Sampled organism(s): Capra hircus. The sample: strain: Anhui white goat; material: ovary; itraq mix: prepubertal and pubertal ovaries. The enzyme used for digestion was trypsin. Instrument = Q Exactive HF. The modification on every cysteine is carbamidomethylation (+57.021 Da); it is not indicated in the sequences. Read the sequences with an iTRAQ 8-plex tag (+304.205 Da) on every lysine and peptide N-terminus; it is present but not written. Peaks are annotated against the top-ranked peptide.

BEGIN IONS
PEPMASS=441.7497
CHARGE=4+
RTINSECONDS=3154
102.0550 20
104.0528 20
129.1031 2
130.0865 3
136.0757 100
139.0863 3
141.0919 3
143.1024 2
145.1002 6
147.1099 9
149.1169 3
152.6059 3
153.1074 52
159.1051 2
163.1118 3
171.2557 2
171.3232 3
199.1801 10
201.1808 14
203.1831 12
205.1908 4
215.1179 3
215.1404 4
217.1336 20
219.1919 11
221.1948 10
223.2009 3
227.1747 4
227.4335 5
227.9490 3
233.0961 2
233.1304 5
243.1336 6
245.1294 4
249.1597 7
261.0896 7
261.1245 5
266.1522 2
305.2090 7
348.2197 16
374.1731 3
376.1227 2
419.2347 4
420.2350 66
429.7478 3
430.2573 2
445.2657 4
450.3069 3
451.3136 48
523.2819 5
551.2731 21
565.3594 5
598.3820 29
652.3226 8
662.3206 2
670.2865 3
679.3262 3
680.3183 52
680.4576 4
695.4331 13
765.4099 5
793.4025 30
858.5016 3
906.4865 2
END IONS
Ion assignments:
451.31,y1
598.38,y2
695.43,y3
348.22,y3^2
858.50,y4
429.75,y4^2
420.24,b1
551.27,b2
680.32,b3
793.40,b4
906.49,b5
523.28,a2
652.32,a3
765.41,a4
199.18,int. LI-CO
227.17,int. LI
243.13,int. EL
261.09,int. ME
374.17,int. MEL
102.06,immonium E
104.05,immonium M
136.08,immonium Y
305.21,tag ion
Assignment: DMELIYPFK
Posterior probability: 0.99
Chemical formula: C69[13C]14H130N16[15N]2O21S; Precursor error: -5.2 ppm; Neutral mass: 1762.970 Da